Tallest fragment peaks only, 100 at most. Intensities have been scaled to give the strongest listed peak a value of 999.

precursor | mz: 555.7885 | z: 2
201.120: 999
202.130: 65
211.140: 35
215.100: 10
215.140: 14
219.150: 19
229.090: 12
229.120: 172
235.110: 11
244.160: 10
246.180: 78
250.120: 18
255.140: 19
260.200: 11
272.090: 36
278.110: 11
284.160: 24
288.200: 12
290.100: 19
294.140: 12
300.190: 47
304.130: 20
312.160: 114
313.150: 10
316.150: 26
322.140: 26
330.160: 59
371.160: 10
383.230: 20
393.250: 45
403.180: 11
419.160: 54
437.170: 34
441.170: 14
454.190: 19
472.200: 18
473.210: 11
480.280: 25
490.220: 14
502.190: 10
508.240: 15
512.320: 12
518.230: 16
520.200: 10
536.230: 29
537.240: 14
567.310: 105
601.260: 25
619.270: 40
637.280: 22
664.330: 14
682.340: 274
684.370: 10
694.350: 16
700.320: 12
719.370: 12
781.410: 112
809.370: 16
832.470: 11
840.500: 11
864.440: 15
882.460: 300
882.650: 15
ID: DITVDSSFVK, probability 0.99
Elemental formula: C49H79N11O18 | Calculated mass: 1109.5605 Da | Share of listed intensity explained: 75% | Termini: one end was not made by the enzyme
Fragment matches:
201.120: a2
215.140: internal IT
229.120: b2
246.180: y2
284.160: y5^2
290.100: internal DSS
304.130: internal SSF-18
312.160: b3-18
316.150: internal TVD
322.140: internal SSF
330.160: b3
393.250: y3
403.180: internal TVDS
480.280: y4
567.310: y5
664.330: y6-18
682.340: y6
700.320: b7-18
781.410: y7
864.440: y8-18
882.460: y8

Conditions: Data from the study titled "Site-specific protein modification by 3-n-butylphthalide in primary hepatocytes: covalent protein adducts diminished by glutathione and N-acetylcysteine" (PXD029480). Sample organism: Rattus norvegicus. The digestion used trypsin. The mass spectrometer was Q Exactive HF-X.